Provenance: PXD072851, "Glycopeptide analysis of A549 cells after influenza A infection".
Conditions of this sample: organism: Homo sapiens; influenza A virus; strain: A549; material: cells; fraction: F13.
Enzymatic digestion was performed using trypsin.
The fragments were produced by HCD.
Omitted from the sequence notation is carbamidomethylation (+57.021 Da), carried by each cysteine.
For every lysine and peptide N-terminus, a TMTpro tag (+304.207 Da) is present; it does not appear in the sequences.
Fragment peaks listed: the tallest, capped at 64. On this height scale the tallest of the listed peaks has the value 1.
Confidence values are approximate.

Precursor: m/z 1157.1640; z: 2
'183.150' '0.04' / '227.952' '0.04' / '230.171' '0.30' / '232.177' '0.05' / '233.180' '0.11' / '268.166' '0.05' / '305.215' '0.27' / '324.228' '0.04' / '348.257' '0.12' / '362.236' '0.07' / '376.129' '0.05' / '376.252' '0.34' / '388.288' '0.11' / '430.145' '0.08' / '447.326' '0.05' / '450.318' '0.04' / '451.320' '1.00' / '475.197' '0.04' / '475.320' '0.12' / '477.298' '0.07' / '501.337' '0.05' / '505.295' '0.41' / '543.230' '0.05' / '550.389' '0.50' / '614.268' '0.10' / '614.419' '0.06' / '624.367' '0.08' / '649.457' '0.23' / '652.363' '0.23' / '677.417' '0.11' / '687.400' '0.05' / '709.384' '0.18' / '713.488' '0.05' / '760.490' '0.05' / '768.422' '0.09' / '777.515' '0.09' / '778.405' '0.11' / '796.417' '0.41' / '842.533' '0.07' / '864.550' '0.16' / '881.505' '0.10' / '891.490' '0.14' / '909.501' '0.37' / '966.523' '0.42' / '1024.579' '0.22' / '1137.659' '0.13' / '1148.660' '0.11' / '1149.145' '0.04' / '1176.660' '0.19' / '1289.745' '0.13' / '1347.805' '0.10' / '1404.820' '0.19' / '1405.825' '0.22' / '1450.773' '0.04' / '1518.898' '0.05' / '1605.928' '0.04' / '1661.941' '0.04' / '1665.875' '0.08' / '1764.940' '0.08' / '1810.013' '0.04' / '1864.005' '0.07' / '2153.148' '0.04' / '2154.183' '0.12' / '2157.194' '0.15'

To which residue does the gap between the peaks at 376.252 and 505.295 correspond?
They sit 129.043 apart, and that matches glutamate (E) (residue mass 129.043).

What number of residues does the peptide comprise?
Length: 16 residues.

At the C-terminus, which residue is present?
K (lysine).

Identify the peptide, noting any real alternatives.
AEFGSLGPLLCSQVVK [99%]

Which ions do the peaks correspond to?
451.320  y1
550.389  y2
649.457  y3
777.515  y4
864.550  y5
1024.579  y6
1137.659  y7
1347.805  y9
1404.820  y10
376.252  b1
505.295  b2
652.363  b3
709.384  b4
796.417  b5
909.501  b6
966.523  b7
1176.660  b9
1289.745  b10
760.490  y4-NH3
778.405  b5-H2O
891.490  b6-H2O
348.257  a1
477.298  a2
624.367  a3
768.422  a5
881.505  a6
1148.660  a9
268.166  internal LGP
324.228  internal PLL
376.129  internal CSQ
475.197  internal CSQV
305.215  whole tag
1405.825  y10 isotope

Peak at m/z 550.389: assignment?
m/z 550.389 represents y2, namely the last 2 residues (VK), charge 1+.

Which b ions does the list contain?
b1, b2, b3, b4, b5, b6, b7, b9 and b10.